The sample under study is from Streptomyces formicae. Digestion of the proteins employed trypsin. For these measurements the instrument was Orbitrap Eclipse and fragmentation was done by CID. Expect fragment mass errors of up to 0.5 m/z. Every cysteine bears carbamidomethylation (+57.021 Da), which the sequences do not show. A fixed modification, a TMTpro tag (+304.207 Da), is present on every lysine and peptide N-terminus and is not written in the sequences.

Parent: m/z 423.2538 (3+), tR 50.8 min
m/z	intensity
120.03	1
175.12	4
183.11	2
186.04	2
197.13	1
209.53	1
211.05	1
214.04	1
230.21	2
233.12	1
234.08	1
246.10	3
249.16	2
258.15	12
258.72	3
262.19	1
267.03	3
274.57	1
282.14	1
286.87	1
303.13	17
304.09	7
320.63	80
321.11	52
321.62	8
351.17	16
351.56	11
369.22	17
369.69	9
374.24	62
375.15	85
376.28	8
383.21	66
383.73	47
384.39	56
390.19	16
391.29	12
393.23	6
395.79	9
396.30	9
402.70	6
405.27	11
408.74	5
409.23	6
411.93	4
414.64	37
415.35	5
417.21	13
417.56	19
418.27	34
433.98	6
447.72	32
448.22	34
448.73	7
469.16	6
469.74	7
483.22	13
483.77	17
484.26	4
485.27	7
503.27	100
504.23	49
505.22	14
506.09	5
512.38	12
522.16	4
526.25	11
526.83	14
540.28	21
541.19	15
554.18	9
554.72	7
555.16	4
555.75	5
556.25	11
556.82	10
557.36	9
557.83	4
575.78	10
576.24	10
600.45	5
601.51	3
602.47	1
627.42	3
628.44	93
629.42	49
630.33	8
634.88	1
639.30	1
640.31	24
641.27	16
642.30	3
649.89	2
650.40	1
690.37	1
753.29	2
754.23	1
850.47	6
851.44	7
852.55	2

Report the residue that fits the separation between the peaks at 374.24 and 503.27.
The step is 129.03; glutamate (E) has residue mass 129.04 and matches it.

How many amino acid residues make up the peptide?
9 residues long.

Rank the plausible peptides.
LPLHEAGAR
P(correct): 0.99

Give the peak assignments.
- 175.12: y1
- 246.10: y2
- 303.13: y3
- 320.63: y6++
- 374.24: y4
- 383.21: b4++
- 417.56: precursor-H2O+++
- 418.27: b1
- 448.22: b5++
- 483.77: b6++
- 485.27: y5-H2O
- 503.27: y5
- 600.45: a3
- 628.44: b3
- 629.42: b3 M+1
- 640.31: y6
- 850.47: y8